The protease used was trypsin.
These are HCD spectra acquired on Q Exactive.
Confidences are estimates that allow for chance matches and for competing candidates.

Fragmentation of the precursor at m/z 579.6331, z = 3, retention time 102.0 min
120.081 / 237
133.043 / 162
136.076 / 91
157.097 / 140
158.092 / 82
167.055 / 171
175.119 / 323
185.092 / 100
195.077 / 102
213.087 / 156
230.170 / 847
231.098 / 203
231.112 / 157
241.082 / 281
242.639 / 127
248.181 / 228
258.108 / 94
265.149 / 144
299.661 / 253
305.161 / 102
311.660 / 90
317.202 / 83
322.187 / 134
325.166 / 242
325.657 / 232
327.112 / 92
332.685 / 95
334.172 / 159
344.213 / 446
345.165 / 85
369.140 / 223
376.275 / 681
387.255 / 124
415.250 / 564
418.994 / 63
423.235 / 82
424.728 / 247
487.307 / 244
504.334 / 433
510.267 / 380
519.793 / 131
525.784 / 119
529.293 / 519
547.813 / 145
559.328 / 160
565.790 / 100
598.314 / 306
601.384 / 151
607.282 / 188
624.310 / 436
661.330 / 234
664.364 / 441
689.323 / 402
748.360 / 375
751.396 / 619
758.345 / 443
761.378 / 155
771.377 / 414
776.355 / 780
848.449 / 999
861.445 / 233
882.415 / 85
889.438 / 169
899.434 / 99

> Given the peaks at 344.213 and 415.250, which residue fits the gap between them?
A difference of 71.037 is observed; it matches alanine (A), residue mass 71.037.

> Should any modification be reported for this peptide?
Yes, a TMT 6/10/11-plex tag on the N-terminus, carbamidomethylation on C4, carbamidomethylation on C9 and a TMT 6/10/11-plex tag on K11.

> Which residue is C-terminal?
It is lysine (K).

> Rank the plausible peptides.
{"(+229.16)-NANC(+57.02)SLPSC(+57.02)QK(+229.16)": "99%"}

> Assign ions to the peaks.
y(1) 376.275
y(2) 504.334
y(3) 664.364
y(3)^2 332.685
y(4) 751.396
y(5) 848.449
y(5)^2 424.728
b(1) 344.213
b(2) 415.250
b(3) 529.293
b(4) 689.323
b(5) 776.355
b(6) 889.438
y(2)-NH3 487.307
b(5)-H2O 758.345
a(2) 387.255
a(4) 661.330
a(5) 748.360
a(6) 861.445
internal PS-CO 157.097
internal PS 185.092
imm C(cam) 133.043
tag ion 230.170

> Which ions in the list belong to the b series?
b1, b2, b3, b4, b5 and b6.

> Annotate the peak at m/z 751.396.
The peak at m/z 751.396 comes from y(4), that is, the last 4 residues (SCQK), charge 1+.